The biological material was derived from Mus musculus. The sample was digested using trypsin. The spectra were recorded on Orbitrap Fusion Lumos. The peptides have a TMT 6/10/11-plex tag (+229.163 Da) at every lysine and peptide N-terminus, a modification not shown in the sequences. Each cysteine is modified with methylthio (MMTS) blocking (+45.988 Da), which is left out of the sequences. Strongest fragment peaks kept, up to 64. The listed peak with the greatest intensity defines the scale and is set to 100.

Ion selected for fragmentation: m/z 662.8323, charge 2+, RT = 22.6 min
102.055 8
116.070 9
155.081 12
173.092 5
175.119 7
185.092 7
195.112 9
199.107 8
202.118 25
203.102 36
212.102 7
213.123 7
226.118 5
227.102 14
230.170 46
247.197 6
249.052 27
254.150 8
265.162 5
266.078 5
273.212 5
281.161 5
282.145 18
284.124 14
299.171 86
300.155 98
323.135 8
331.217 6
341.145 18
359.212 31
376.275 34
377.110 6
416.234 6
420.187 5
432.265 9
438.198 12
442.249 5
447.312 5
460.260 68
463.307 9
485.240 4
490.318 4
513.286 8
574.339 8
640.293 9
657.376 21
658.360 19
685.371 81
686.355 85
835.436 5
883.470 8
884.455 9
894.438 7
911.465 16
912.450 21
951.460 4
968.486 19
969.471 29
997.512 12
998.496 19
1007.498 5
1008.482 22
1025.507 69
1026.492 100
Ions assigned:
y2 +PS: 203.102
y3 +P: 300.155
y7: 640.293
b1 +E: 359.212
b2 +T: 460.260
b4 +PQ: 685.371
b6 +PE: 911.465
b7 +G: 968.486
b8 +G: 1025.507
y2-H2O: 185.092
y3-H2O: 282.145
b2-H2O: 442.249
b6-NH3: 894.438
b7-NH3: 951.460
b8-H2O: 1007.498
b8-NH3: 1008.482
a1: 331.217
a2: 432.265
a4: 657.376
a6: 883.470
a8: 997.512
int GGP: 212.102
int PEG: 284.124
int PEGG: 341.145
int PEGGP: 438.198
E immonium: 102.055
tag ion: 230.170
Potential peptides:
1. ETPQPEGGPPS 99%
Elemental formula: C54[13C]4H90N13[15N]O21; Precursor mass error: -0.7 ppm; Source protein: Junctophilin-2 (Jph2, Q9ET78); Protein's organism: Mus musculus; Measured neutral mass: 1323.650 Da; Peptide ends: one end was not made by the enzyme; Stretches of unproven order: P3-Q4, P5-E6, P10-S11